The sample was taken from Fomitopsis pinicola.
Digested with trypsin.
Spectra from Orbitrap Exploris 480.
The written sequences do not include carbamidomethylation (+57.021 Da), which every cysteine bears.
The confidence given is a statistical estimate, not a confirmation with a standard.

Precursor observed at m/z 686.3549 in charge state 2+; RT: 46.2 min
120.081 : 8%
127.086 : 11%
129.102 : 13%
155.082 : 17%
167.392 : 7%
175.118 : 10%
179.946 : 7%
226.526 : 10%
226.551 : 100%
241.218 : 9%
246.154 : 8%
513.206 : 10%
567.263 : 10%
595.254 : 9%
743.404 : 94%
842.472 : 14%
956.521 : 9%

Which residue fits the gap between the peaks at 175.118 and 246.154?
They sit 71.036 apart, and that matches alanine (A) (residue mass 71.037).

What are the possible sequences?
GPFNNVPVTAEAR (confident)

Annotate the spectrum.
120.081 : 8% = imm F
127.086 : 11% = a2
129.102 : 13% = n/a
155.082 : 17% = b2
167.392 : 7% = n/a
175.118 : 10% = y1
179.946 : 7% = n/a
226.526 : 10% = n/a
226.551 : 100% = n/a
241.218 : 9% = n/a
246.154 : 8% = y2
513.206 : 10% = b5-NH3
567.263 : 10% = n/a
595.254 : 9% = n/a
743.404 : 94% = y7
842.472 : 14% = y8
956.521 : 9% = y9

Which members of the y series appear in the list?
y1, y2, y7, y8 and y9.

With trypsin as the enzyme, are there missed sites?
No, none.

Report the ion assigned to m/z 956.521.
m/z 956.521 is due to y9, that is, the last 9 residues (NVPVTAEAR), charge 1+.

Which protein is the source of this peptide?
Dolichyl-diphosphooligosaccharide--protein glycosyltransferase subunit 1 (FOMPIDRAFT_1022267, S8FR41, Fomitopsis schrenkii), residues 200 to 212.